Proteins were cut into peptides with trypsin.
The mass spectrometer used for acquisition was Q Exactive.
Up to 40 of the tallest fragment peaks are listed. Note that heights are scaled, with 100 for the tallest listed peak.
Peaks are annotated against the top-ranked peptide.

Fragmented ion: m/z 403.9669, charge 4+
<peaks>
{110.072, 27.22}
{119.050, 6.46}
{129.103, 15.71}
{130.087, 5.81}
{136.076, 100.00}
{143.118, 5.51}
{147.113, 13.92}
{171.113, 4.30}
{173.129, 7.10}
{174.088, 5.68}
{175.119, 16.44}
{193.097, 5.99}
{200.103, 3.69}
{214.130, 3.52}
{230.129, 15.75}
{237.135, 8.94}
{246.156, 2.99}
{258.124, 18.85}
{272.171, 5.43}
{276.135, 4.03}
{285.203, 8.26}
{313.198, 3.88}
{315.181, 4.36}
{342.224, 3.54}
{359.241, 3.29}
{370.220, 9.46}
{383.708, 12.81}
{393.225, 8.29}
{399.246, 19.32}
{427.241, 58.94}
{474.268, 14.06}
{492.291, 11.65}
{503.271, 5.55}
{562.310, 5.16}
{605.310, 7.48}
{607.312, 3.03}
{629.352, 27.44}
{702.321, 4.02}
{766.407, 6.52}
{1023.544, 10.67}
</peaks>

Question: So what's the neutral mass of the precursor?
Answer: Mass (neutral) 1611.838 Da, computed as (m/z − 1.00728) × 4.

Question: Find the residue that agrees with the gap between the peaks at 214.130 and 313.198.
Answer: The observed gap, 99.068, agrees with the residue mass of valine (V), 99.068.

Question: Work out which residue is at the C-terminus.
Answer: Arginine, i.e. R.

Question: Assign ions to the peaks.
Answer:
110.072  H immonium
136.076  Y immonium
143.118  internal VA-CO
171.113  internal VA
175.119  y1+
214.130  b2+
237.135  internal VH
285.203  a3+
313.198  b3+
315.181  y5++
342.224  a4+
370.220  b4+
383.708  y6++
393.225  y3+
399.246  a5+
427.241  b5+
492.291  y4+
503.271  y9-H2O++
629.352  y5+
766.407  y6+
1023.544  y9+

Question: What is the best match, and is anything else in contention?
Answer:
#1 RGVGGYGTVHHVAFR (high)

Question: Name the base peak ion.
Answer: It is Y immonium at m/z 136.076: the immonium ion of tyrosine.

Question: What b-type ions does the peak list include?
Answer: b2, b3, b4 and b5.